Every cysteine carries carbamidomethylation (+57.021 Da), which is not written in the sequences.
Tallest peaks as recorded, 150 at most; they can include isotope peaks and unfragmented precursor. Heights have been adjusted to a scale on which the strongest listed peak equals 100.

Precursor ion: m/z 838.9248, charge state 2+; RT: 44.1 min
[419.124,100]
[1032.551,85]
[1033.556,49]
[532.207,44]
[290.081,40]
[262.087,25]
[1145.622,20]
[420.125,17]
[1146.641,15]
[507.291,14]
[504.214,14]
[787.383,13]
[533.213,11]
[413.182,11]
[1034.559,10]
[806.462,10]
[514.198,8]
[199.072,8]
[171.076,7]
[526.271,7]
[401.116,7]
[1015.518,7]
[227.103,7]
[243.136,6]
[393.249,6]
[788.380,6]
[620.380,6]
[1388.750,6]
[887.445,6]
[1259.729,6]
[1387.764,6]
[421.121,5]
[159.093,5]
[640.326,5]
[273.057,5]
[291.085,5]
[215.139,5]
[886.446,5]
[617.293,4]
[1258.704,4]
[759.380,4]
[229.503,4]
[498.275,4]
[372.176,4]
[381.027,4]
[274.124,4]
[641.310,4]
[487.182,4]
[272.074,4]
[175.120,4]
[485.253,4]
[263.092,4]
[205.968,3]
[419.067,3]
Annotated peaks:
393.249  y3
507.291  y4
620.380  y5
806.462  y6
1032.551  y8
1145.622  y9
1258.704  y10
1387.764  y11
290.081  b2
419.124  b3
532.207  b4
1015.518  y8-NH3
272.074  b2-H2O
401.116  b3-H2O
514.198  b4-H2O
262.087  a2
504.214  a4
215.139  EI-CO internal
227.103  PE internal
243.136  EI internal
372.176  EEI internal
413.182  PEW internal
787.383  PEWLNF internal
159.093  immonium W
263.092  a2 13C
291.085  b2 13C
420.125  b3 13C
533.213  b4 13C
788.380  PEWLNF internal 13C
1033.556  y8 13C
1034.559  y8 13C2
Best hit: CEEIIPEWLNFVK
Est. probability: 0.99
Chemical formula: C78H117N17O22S | Precursor error: +4.2 ppm | Bond coverage: 8 of 12 | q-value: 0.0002 | Cleavage: one end was not made by the enzyme

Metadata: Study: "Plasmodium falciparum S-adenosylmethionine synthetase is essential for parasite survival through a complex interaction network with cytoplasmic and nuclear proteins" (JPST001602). The sample: organism: Plasmodium falciparum; strain: NF54; extract: streptavidin pull-down of biotinylated proteins; method: nanoLC-MS/MS Orbitrap Exploris 480 DDA positive mode. The digest was prepared with trypsin. Peptide fragmentation: HCD.